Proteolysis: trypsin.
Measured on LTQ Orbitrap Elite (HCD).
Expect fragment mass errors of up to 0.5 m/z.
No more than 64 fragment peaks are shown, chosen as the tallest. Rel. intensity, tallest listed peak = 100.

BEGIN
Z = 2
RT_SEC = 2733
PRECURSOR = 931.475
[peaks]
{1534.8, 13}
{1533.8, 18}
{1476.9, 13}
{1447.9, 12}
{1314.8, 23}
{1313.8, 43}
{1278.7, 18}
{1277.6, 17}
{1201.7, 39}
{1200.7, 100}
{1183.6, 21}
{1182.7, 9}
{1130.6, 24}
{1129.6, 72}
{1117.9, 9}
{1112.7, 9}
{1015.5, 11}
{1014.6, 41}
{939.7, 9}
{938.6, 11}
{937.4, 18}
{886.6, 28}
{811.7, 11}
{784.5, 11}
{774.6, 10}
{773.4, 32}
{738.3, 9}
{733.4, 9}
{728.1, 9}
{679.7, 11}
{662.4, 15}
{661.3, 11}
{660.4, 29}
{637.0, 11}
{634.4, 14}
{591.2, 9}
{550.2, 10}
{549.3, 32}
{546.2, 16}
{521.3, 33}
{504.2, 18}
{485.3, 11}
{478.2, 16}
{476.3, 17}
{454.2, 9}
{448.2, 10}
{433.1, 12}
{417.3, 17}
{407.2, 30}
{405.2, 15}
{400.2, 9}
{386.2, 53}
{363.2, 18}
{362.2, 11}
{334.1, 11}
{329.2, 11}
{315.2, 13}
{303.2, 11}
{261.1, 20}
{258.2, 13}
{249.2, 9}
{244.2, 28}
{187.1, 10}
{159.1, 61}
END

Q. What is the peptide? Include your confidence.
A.
* AAWGYIADQILNENGVK [very high]

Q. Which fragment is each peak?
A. 159.1 immonium W; 303.2 y3; 329.2 b3; 386.2 b4; 400.2 y4-NH3; 417.3 y4; 521.3 a5; 546.2 y5; 549.3 b5; 550.2 b5 M+1; 634.4 a6; 660.4 y6; 661.3 y6 M+1; 662.4 b6; 733.4 b7; 773.4 y7; 774.6 y7 M+1; 886.6 y8; 1014.6 y9; 1015.5 y9 M+1; 1129.6 y10; 1130.6 y10 M+1; 1183.6 y11-NH3; 1200.7 y11; 1201.7 y11 M+1; 1313.8 y12; 1314.8 y12 M+1; 1476.9 y13; 1533.8 y14; 1534.8 y14 M+1

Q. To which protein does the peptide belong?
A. Extracellular solute-binding protein family 1 (Ccel_2112, B8I424, Ruminiclostridium cellulolyticum), residues 340 to 356.

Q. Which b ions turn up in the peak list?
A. b3, b4, b5, b6 and b7.

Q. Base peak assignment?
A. m/z 1200.7: y11, the last 11 residues (ADQILNENGVK), charge 1+.